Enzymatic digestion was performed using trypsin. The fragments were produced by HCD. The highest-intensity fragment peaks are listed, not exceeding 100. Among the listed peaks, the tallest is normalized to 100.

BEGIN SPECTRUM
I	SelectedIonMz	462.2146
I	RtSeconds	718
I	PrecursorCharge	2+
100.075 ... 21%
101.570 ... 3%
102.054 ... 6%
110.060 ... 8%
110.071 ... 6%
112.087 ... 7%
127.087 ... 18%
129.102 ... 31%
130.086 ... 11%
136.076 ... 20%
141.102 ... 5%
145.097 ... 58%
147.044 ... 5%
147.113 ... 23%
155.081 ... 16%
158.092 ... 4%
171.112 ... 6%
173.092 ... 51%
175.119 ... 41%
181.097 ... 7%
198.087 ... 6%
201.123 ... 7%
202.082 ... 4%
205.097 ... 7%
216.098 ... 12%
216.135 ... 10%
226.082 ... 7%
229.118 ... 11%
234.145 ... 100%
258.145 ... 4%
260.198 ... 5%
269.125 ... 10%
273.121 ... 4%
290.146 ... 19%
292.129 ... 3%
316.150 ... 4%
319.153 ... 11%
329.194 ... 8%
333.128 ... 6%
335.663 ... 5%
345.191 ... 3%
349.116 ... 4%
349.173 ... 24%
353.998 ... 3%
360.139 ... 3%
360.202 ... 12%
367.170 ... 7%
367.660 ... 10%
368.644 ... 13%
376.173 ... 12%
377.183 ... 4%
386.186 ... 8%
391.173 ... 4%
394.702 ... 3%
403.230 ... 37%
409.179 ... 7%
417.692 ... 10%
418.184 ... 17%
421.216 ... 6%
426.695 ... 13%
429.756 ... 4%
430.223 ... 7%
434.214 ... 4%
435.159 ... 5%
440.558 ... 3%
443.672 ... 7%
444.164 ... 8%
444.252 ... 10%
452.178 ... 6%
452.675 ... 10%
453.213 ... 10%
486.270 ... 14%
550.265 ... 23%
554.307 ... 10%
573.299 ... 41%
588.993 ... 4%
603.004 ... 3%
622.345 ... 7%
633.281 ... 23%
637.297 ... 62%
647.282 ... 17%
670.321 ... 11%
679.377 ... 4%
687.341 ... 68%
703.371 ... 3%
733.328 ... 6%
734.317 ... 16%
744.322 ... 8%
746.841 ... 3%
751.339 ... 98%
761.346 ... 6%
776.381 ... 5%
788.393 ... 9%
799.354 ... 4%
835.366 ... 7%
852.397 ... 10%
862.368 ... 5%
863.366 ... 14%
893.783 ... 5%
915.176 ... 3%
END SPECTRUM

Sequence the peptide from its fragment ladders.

At charge 2+, a precursor m/z of 462.2146 gives a neutral mass of 922.415 Da.

Reading from the C-terminal end, the y series starts at water plus a proton (19.018):
y1 175.119: +156.101 = R
y2 290.146: +115.027 = D
y3 403.230: +113.084 = L/I
y4 550.265: +147.035 = M(+15.99)
y5 637.297: +87.032 = S
y6 751.339: +114.042 = N
y7 852.397: +101.058 = T
Spacing between the final y ion and MH+: 71.02 = A

The matched peptide is ATNSM[+15.9949]IDR, calculated mass 922.418 Da. Caveat: nothing in these steps tells L from I.

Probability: 0.99
Labelled peaks: 112.09 is imm(R-NH3), 145.10 is a(2), 155.08 is b(2)-H2O, 158.09 is y(1)-NH3, 173.09 is b(2), 175.12 is y(1), 198.09 is int TN-H2O, 201.12 is int ID-CO, 202.08 is int NS, 216.10 is int TN, 229.12 is int ID, 269.13 is b(3)-H2O, 273.12 is y(2)-NH3, 290.15 is y(2), 319.15 is y(5)++, 349.12 is int NSM[+15.9949], 367.17 is y(6)-H2O++, 367.66 is y(6)-NH3++, 376.17 is y(6)++, 403.23 is y(3), 417.69 is y(7)-H2O++, 418.18 is y(7)-NH3++, 426.70 is y(7)++, 453.21 is p-H2O++, 486.27 is y(4)-CH4SO, 550.27 is y(4), 573.30 is y(5)-CH4SO, 637.30 is y(5), 687.34 is y(6)-CH4SO, 733.33 is y(6)-H2O, 734.32 is y(6)-NH3, 751.34 is y(6), 788.39 is y(7)-CH4SO, 835.37 is y(7)-NH3, 852.40 is y(7)